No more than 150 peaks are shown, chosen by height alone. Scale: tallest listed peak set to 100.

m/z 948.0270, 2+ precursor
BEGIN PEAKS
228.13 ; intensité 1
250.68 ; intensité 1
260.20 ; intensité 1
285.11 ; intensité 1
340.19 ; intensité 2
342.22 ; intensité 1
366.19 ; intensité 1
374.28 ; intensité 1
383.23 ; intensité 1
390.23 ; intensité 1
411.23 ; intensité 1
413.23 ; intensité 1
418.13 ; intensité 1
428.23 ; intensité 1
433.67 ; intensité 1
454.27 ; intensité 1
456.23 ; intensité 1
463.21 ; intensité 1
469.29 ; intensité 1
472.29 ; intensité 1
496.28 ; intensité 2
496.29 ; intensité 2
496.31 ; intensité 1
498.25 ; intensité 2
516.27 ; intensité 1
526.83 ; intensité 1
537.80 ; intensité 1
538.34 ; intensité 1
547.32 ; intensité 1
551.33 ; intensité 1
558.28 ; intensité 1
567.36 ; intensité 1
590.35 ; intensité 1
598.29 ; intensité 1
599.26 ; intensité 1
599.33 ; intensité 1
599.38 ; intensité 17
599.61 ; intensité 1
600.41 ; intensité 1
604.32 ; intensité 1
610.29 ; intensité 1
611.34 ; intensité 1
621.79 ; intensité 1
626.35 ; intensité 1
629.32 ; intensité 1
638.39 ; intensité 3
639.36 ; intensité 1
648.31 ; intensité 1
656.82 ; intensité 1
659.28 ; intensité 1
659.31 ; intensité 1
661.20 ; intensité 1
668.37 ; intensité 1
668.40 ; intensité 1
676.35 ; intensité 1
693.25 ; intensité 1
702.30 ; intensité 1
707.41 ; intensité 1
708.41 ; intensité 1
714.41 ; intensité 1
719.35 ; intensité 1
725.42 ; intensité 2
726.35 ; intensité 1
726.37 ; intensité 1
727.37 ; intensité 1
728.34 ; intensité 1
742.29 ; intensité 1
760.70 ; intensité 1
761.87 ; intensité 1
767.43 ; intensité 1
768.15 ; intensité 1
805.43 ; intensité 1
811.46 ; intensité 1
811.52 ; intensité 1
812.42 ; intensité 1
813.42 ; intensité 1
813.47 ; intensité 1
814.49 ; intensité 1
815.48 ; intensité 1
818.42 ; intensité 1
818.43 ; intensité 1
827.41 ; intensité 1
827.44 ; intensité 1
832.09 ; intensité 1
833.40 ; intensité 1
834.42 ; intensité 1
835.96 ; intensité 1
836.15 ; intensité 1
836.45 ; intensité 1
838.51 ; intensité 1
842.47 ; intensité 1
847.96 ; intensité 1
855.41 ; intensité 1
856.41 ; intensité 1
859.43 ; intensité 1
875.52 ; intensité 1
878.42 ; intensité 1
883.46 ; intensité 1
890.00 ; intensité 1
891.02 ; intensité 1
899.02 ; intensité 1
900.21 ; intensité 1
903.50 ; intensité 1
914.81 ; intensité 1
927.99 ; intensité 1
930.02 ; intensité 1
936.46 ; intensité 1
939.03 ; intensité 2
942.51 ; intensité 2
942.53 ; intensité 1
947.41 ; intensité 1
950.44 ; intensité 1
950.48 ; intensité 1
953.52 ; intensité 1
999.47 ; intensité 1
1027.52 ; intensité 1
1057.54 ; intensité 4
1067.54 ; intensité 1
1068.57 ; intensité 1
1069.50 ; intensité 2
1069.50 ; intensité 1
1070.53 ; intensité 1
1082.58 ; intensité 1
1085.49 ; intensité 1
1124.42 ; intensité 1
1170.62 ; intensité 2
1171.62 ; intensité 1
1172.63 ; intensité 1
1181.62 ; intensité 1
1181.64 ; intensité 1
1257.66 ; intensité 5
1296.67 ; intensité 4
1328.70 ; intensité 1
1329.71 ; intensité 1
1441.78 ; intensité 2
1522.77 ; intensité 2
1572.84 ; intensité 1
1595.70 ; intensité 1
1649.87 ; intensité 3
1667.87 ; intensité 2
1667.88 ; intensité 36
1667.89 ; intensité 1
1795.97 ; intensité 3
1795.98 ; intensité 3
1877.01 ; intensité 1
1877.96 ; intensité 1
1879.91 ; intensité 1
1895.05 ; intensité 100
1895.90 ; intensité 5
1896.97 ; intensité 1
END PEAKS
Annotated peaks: y2 260.20, y5 599.38, y6 714.41, y7 813.47, y8 942.51, y9 1057.54, y10 1170.62, y11 1257.66, y12 1328.70, y13 1441.78, y15 1667.87, y16 1795.97, b4 454.27, b6 638.39, b7 725.42, b8 838.51, b9 953.52, b10 1082.58, b11 1181.64, b12 1296.67, b14 1522.77, b15²⁺ 818.43, y15-H2O 1649.87, b7-H2O 707.41, precursor-H2O²⁺ 939.03, precursor 1895.05, internal PEL 340.19, internal PELA 411.23, y10 isotope 1171.62, y10 2nd isotope 1172.63, y12 isotope 1329.71
Call: VKPELASLDEVDPELLK
ID confidence: 0.99
PTMs: none | Error: +5.0 ppm | Explained intensity: 61% | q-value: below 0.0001 | Precursor neutral mass: 1894.039 Da

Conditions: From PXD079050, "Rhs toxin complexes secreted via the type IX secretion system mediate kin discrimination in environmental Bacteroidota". Biological source: Chryseobacterium nematophagum. Sample details: material: culture supernatant (secreted proteins); time: overnight culture; extract: TCA precipitation. The proteins had been digested by trypsin. Which instrument? timsTOF HT.